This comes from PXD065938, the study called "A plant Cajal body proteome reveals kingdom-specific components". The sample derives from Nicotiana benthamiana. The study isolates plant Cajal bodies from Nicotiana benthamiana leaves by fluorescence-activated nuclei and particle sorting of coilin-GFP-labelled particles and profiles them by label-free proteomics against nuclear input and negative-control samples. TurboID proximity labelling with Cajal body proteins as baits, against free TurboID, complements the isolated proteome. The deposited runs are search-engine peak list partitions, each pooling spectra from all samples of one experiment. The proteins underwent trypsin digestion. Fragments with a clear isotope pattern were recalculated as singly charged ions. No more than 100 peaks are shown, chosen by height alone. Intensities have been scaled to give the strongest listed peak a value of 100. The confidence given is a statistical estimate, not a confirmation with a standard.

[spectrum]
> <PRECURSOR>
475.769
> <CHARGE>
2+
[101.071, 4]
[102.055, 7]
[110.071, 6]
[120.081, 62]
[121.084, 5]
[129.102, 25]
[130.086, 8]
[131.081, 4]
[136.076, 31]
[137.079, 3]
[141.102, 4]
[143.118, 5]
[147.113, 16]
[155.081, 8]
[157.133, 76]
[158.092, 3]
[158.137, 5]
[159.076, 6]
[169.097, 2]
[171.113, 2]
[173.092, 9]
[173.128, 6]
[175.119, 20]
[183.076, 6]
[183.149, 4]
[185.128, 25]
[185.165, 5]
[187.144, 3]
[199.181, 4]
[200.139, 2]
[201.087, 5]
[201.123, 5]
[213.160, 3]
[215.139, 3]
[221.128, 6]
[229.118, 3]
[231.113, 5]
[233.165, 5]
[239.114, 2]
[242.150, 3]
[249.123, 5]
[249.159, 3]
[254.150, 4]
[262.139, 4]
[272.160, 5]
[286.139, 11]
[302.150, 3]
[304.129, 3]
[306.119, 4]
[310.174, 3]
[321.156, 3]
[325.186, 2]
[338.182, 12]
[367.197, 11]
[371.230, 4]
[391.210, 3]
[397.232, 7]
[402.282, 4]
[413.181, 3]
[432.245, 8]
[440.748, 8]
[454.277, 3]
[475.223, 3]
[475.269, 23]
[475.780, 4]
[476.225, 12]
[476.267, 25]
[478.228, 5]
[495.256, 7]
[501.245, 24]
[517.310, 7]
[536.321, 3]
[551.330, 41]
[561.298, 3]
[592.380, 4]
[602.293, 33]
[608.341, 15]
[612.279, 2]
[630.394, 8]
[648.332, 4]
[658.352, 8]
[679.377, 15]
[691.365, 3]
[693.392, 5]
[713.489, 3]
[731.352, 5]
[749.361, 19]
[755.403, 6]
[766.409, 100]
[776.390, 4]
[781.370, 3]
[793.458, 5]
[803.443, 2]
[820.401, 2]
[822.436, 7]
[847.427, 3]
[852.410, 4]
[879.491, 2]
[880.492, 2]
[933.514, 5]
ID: AISALSGFGK
Posterior probability: 99%
PTMs: none | Chemical formula: C43H71N11O13 | Explained intensity: 40% | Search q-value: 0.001
Explained peaks:
120.081  imm. F
121.084  imm. F isotope
129.102  y1-18
130.086  y1-17
147.113  y1
157.133  a2
158.137  a2 isotope
185.128  b2
254.150  b3-18
272.160  b3
325.186  b4-18
478.228  y5-17
495.256  y5
608.341  y6
679.377  y7
766.409  y8
879.491  y9
880.492  y9 isotope